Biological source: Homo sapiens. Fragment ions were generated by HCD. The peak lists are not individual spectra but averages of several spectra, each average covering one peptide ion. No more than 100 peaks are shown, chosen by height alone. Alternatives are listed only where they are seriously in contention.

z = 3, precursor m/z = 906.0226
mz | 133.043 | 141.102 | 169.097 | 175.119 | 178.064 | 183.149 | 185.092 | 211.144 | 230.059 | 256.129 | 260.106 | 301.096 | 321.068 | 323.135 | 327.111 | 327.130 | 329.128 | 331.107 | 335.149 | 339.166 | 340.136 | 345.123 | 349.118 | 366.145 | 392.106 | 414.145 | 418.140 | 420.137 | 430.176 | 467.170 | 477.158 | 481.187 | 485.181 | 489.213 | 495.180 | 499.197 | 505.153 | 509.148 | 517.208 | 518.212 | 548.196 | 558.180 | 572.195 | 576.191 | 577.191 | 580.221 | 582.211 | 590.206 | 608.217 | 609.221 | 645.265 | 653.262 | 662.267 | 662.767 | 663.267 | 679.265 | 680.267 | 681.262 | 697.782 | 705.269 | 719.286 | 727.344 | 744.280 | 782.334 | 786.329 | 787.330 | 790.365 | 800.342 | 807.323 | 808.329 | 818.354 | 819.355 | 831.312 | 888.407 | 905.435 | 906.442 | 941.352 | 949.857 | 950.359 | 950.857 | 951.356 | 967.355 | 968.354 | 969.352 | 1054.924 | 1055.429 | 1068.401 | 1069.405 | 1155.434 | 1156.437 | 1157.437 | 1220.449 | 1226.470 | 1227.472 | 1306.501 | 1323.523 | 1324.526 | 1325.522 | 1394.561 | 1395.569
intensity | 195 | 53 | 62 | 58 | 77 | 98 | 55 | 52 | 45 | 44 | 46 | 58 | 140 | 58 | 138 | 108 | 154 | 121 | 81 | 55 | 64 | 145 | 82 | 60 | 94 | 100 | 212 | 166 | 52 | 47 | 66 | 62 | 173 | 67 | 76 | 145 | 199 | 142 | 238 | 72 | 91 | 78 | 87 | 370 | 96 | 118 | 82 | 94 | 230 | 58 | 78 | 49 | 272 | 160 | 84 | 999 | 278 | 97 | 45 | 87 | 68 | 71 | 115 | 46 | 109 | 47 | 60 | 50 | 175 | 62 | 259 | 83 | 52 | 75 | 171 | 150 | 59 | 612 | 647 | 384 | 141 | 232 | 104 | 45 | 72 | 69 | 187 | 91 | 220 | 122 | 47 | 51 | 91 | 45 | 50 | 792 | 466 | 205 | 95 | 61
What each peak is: 175.12 y1 +R; 335.15 y2 +C[Carbamidomethyl]; 495.18 y3 +C[Carbamidomethyl]; 582.21 y4 +S; 679.27 y5 +P; 340.14 y5^2+; 807.32 y6 +Q; 967.36 y7 +C[Carbamidomethyl]; 1068.40 y8 +T; 1155.43 y9 +S; 1226.47 y10 +A; 1323.52 y11 +P; 662.27 y11^2+; 1394.56 y12 +A; 697.78 y12^2+; 949.86 y16^2+; 1054.92 y18^2+ +PI; 349.12 b3 +STC[Carbamidomethyl]; 509.15 b4 +C[Carbamidomethyl]; 608.22 b5 +V; 705.27 b6 +P; 818.35 b7 +I; 1306.50 y11-NH3; 653.26 y11-H2O^2+; 941.35 y16-NH3^2+; 331.11 b3-H2O; 590.21 b5-H2O; 800.34 b7-H2O; 580.22 a5; 790.37 a7; 141.10 int. AP-CO; 169.10 int. AP; 183.15 int. PI-CO; 185.09 int. PS; 211.14 int. PI; 256.13 int. PAS; 260.11 int. C[Carbamidomethyl]V; 321.07 int. C[Carbamidomethyl]C[Carbamidomethyl]; 327.11 int. PSC[Carbamidomethyl]-H2O; 329.13 int. C[Carbamidomethyl]AP; 345.12 int. PSC[Carbamidomethyl]; 392.11 int. C[Carbamidomethyl]C[Carbamidomethyl]A; 420.14 int. C[Carbamidomethyl]C[Carbamidomethyl]V; 505.15 int. PSC[Carbamidomethyl]C[Carbamidomethyl]; 517.21 int. PASTC[Carbamidomethyl]; 576.19 int. PSC[Carbamidomethyl]C[Carbamidomethyl]A; 645.27 int. PASTC[Carbamidomethyl]Q; 133.04 imm(C(cam)); 518.21 int. PASTC[Carbamidomethyl] iso1; 577.19 int. PSC[Carbamidomethyl]C[Carbamidomethyl]A iso1; 609.22 b5 iso1; 662.77 y11^2+ iso1; 663.27 y11^2+ iso2; 680.27 y5 iso1; 681.26 y5 iso2; 808.33 y6 iso1; 819.36 b7 iso1; 950.36 y16^2+ iso1; 950.86 y16^2+ iso2; 951.36 y16^2+ iso3; 968.35 y7 iso1; 969.35 y7 iso2; 1055.43 y18^2+ iso1; 1069.41 y8 iso1; 1156.44 y9 iso1; 1157.44 y9 iso2; 1227.47 y10 iso1; 1324.53 y11 iso1; 1325.52 y11 iso2; 1395.57 y12 iso1
Likeliest peptide: STC[Carbamidomethyl]C[Carbamidomethyl]VPIPSC[Carbamidomethyl]C[Carbamidomethyl]APASTC[Carbamidomethyl]QPSC[Carbamidomethyl]C[Carbamidomethyl]R
Confidence in the match: confident, 99%
Mods: carbamidomethylation on C3, carbamidomethylation on C4, carbamidomethylation on C10, carbamidomethylation on C11, carbamidomethylation on C17, carbamidomethylation on C21 and carbamidomethylation on C22 | Intensity explained: 81% | Backbone bonds with an ion: 17 of 22 | Protein match: Keratin-associated protein 10-3 (KRTAP10-3, P60369) | Position in protein: 168-190 | Organism: Homo sapiens